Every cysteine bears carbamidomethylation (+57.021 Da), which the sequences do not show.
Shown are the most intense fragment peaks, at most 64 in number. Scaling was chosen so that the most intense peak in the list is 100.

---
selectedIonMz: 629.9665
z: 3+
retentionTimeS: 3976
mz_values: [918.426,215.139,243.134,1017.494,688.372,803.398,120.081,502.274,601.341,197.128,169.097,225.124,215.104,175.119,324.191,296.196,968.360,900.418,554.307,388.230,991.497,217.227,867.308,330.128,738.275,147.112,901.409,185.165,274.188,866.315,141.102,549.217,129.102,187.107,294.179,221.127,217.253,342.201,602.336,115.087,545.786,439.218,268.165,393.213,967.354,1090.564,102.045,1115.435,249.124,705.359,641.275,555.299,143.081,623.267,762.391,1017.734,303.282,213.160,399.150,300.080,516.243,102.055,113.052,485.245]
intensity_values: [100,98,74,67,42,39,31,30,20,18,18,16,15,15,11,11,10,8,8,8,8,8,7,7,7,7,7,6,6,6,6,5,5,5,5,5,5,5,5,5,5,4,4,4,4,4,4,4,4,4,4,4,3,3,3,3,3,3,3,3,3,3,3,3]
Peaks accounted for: immonium F 120.081; y1-18 129.102; y1 147.112; y2 294.179; y9^2 545.786; b12-18^2 623.267; y6 762.391; y8 991.497; y9 1090.564
Putative peptide: SSSCHAPAVTQHAPYFK [tentative, 60%]

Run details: Sample: Homo sapiens. The sample: material: brain tissue; clinical group: control. The proteins were cleaved with trypsin. Peptides were fragmented with HCD and the spectra were recorded on Q Exactive HF.